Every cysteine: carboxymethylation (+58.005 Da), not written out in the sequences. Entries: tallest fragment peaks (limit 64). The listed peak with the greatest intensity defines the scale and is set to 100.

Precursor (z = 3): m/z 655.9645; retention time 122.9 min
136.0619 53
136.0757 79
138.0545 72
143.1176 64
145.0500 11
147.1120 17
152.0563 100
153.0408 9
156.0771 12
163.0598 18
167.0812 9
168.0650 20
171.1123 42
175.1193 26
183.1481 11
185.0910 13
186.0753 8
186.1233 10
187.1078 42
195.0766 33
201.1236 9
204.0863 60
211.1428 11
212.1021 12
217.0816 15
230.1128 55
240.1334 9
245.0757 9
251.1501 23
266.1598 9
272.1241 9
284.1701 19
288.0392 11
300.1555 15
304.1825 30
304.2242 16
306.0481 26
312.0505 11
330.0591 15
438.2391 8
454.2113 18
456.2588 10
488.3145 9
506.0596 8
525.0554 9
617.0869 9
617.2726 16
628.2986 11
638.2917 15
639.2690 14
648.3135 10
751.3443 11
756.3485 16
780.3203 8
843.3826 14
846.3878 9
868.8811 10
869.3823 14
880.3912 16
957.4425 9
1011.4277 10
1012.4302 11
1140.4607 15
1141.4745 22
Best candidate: TQPPMQYYNSQGDATHK - firm, 99%
Mods: none | Protein: Plakophilin-4 isoform a (PKP4, F7GD17) | Protein's organism: Callithrix jacchus | Observed mass: 1964.872 Da
Annotated peaks: 136.0757 -> Imm-Y; 147.1120 -> y1; 212.1021 -> b2-H2O; 230.1128 -> b2; 266.1598 -> y2-H2O; 284.1701 -> y2; 438.2391 -> y4-H2O; 454.2113 -> internal QPPM; 456.2588 -> y4; 617.2726 -> internal PPMQY; 628.2986 -> y6; 756.3485 -> y7; 843.3826 -> y8; 846.3878 -> b7; 868.8811 -> y15++; 869.3823 -> y15++ 13C; 957.4425 -> y9

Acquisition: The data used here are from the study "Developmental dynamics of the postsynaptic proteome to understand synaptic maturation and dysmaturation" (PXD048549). Species in the dataset: Callithrix jacchus and Mus musculus. Experimental condition: health: normal; time: adult; extract: postsynaptic density fraction. Protease: trypsin. Which instrument and fragmentation? Q Exactive HF-X and HCD.